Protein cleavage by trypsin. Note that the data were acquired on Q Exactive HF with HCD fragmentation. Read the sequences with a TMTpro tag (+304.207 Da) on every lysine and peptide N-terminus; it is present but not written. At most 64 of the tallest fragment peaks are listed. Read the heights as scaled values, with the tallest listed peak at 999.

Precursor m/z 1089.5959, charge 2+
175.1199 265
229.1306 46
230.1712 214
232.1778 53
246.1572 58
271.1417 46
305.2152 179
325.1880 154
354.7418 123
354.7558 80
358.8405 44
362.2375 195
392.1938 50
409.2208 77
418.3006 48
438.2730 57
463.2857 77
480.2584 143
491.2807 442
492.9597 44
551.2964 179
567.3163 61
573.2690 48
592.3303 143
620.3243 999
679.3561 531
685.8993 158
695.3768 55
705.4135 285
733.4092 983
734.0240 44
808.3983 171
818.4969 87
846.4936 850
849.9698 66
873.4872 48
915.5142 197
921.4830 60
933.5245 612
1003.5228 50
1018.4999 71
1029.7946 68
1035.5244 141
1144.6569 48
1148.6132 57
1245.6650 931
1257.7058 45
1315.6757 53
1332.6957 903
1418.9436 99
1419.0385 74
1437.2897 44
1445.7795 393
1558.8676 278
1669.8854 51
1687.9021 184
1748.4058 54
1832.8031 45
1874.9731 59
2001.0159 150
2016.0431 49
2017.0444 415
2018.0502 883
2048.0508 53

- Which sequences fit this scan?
  #1 GEELLSPLNLEQAAYAR [confident]

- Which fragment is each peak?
  - y(1), 175.1199
- y(2)-NH3, 229.1306
- y(2), 246.1572
- int(QAA), 271.1417
- tag ion, 305.2152
- int(PLN), 325.1880
- b(1), 362.2375
- y(3)-NH3, 392.1938
- y(3), 409.2208
- int(PLNL), 438.2730
- a(2), 463.2857
- y(4), 480.2584
- b(2), 491.2807
- y(5), 551.2964
- int(PLNLE), 567.3163
- a(3), 592.3303
- b(3), 620.3243
- y(6), 679.3561
- int(PLNLEQ), 695.3768
- a(4), 705.4135
- b(4), 733.4092
- y(7), 808.3983
- a(5), 818.4969
- b(5), 846.4936
- b(6)-H2O, 915.5142
- y(8), 921.4830
- b(6), 933.5245
- y(9)-NH3, 1018.4999
- y(9), 1035.5244
- y(10), 1148.6132
- y(11), 1245.6650
- b(9), 1257.7058
- y(12)-NH3, 1315.6757
- y(12), 1332.6957
- y(13), 1445.7795
- y(14), 1558.8676
- y(15)-H2O, 1669.8854
- y(15), 1687.9021

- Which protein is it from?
  Unconventional myosin-Ic (Myo1c, Q9WTI7), residues 362 to 378.

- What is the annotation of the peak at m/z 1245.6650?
  m/z 1245.6650 = y(11); the last 11 residues (PLNLEQAAYAR), charge 1+.